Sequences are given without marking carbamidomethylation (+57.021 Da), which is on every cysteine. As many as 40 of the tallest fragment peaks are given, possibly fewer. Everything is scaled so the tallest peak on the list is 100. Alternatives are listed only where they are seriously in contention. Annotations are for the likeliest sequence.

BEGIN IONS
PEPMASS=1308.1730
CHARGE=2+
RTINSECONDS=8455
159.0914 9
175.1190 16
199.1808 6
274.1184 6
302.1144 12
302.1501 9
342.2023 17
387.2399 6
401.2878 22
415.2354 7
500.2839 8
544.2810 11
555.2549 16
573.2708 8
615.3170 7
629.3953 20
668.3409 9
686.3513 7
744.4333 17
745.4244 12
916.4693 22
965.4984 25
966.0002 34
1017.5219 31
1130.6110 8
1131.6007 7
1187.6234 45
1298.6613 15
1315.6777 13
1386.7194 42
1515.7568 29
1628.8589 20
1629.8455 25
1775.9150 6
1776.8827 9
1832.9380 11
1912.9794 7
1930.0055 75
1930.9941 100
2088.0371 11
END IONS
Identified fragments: 175.1190 -> y1 +R; 401.2878 -> y3 +LI; 629.3953 -> y5 +LD; 744.4333 -> y6 +D; 916.4693 -> y8 +GD; 1017.5219 -> y9 +T; 1130.6110 -> y10 +L; 1187.6234 -> y11 +G; 1315.6777 -> y12 +Q; 1386.7194 -> y13 +A; 1515.7568 -> y14 +E; 1628.8589 -> y15 +L; 1775.9150 -> y16 +F; 1832.9380 -> y17 +G; 1930.0055 -> y18 +P; 965.4984 -> y18(2+); 2088.0371 -> y20 +GT; 342.2023 -> b3 +LID; 686.3513 -> b6 +WGT; 1298.6613 -> y12-17; 1912.9794 -> y18-17; 668.3409 -> b6-18; 199.1808 -> a2; 274.1184 -> int. DW-28; 302.1144 -> int. DW; 302.1501 -> int. PGF; 415.2354 -> int. PGFL; 615.3170 -> int. PGFLEA; 159.0914 -> imm W; 966.0002 -> y18(2+) M+1; 1930.9941 -> y18 M+1
Peptide candidates:
- LIDWGTPGFLEAQGLTGDDLDLIR: 99%
Modifications: none | Elemental formula: C118H183N29O38 | Monoisotopic mass: 2614.3279 Da | Error: +1.4 ppm | Matched intensity: 87% | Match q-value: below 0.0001 | Species: Bdellovibrio bacteriovorus | Residues the ladder does not order: L1-D3, G5-T6, G17-D18, L20-D21

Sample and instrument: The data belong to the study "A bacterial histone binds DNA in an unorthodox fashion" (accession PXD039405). Conditions of this sample: organism: Bdellovibrio bacteriovorus; material: cells; extract: whole cell extract; method: Q Exactive, HCD, 120 min gradient. The proteins had been digested by trypsin. The data were collected using HCD fragmentation.